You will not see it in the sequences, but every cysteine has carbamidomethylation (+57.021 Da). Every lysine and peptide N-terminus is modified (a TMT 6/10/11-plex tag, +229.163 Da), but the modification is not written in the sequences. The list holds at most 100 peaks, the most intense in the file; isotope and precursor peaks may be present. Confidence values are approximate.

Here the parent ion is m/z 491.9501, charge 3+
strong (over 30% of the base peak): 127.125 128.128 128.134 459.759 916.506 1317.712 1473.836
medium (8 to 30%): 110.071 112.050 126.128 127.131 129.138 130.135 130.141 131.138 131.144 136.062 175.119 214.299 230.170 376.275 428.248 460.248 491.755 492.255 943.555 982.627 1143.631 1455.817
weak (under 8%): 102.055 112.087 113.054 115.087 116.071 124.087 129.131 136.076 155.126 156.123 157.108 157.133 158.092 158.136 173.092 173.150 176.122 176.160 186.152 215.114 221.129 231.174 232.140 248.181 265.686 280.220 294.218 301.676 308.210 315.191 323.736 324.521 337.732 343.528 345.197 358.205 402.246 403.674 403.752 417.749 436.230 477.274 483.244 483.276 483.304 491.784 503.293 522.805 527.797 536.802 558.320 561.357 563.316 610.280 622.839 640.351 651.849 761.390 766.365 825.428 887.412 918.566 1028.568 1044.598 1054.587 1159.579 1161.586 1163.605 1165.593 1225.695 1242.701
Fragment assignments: 175.119 y1 | 232.140 y2 | 402.246 y4 | 503.293 y5 | 640.351 y6 | 887.412 y8 | 294.218 b1^2 | 337.732 b2^2 | 417.749 b3^2 | 536.802 b5^2 | 1143.631 b6 | 1242.701 b7 | 157.108 y1-H2O | 158.092 y1-NH3 | 215.114 y2-NH3 | 477.274 b4-H2O^2 | 1054.587 b5-H2O | 527.797 b5-H2O^2 | 563.316 b6-H2O^2 | 1473.836 p | 110.071 imm(H) | 112.087 imm(R-NH3) | 230.170 whole tag | 126.128 reporter | 127.125 reporter | 127.131 reporter | 128.128 reporter | 128.134 reporter | 129.131 reporter | 129.138 reporter | 130.135 reporter | 130.141 reporter | 131.138 reporter | 131.144 reporter | 176.122 y1 isotope | 231.174 whole tag isotope
Likeliest peptide: KSCHTAVGR
Probability correct: 85%
Not ruled out: KSCHTGLGR (15%)
Modifications: only the fixed ones
Elemental formula: C56[13C]8H110N18[15N]2O17S
Theoretical neutral mass: 1472.8288 Da
Cleavages seen: 8 of 8
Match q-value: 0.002
Neutral mass: 1472.828 Da

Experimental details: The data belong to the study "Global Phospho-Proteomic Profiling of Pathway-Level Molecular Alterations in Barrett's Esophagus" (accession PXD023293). Species of origin: Homo sapiens. Conditions of this sample: material: esophageal biopsy; multiplexed: Barrett's esophagus, paired adjacent normal and non-Barrett's control biopsies. The protein sample was treated with trypsin for digestion. Data acquired on Q Exactive HF-X. These are deconvoluted peaks, so an ion of higher charge, the precursor included, can appear at its 1+ m/z.